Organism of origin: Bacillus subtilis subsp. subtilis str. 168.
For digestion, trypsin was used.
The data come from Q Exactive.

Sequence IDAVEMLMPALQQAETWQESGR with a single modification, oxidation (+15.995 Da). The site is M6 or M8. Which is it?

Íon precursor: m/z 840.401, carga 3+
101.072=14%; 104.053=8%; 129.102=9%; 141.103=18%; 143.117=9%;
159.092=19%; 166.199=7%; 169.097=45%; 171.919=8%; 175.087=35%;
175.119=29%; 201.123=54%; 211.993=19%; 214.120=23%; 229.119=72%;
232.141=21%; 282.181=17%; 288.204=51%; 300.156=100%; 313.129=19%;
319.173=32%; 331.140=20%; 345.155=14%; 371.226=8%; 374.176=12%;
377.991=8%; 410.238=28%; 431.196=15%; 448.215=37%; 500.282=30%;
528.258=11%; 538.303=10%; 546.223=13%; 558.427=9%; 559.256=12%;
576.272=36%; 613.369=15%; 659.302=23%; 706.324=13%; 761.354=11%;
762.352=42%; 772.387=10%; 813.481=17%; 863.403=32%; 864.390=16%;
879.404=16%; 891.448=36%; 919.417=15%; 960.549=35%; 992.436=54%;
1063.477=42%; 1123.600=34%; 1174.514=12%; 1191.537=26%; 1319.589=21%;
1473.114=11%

IDAVEMLM[+15.9949]PALQQAETWQESGR, modified at M8. The ions b6 at 659.302 and b7 at 772.387 fit M8 and not M6.

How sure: 98%
Peak assignments: 101.072 (Imm-Q) | 104.053 (Imm-M) | 141.103 (int PA-CO) | 159.092 (Imm-W) | 169.097 (int PA) | 175.119 (y1) | 201.123 (a2) | 229.119 (b2) | 232.141 (y2) | 282.181 (int PAL) | 300.156 (b3) | 319.173 (y3) | 374.176 (int EML) | 410.238 (int PALQ) | 431.196 (y4-NH3) | 448.215 (y4) | 528.258 (b5) | 559.256 (y5-NH3) | 576.272 (y5) | 659.302 (b6) | 762.352 (y6) | 772.387 (b7) | 863.403 (y7) | 919.417 (b8) | 992.436 (y8) | 1063.477 (y9) | 1174.514 (y10-NH3) | 1191.537 (y10) | 1319.589 (y11)